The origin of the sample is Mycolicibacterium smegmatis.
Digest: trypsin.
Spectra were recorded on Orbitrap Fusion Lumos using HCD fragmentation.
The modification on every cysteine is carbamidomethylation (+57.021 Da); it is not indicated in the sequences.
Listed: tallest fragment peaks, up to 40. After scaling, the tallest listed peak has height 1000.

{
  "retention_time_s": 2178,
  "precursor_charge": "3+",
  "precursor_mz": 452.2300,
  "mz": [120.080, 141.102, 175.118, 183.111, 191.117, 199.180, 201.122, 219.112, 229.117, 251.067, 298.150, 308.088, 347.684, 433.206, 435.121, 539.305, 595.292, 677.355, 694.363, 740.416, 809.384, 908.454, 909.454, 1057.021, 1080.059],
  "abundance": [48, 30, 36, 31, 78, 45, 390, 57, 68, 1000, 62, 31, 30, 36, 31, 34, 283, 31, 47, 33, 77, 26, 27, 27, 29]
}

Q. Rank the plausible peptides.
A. DIAFVDVPGHER
ID confidence: high

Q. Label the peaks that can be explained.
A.
y1: 175.12
y5: 595.29
y5++: 298.15
y6: 694.36
y6++: 347.68
y7: 809.38
y8: 908.45
b2: 229.12
a2: 201.12
internal AF-CO: 191.12
internal AF: 219.11
internal AFVD: 433.21
imm(F): 120.08
y8 13C: 909.45

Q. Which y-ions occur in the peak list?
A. y1, y5, y6, y7 and y8.

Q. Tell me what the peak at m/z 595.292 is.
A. m/z 595.292 is due to y5, that is, the last 5 residues (PGHER), charge 1+.

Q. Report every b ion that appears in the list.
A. b2.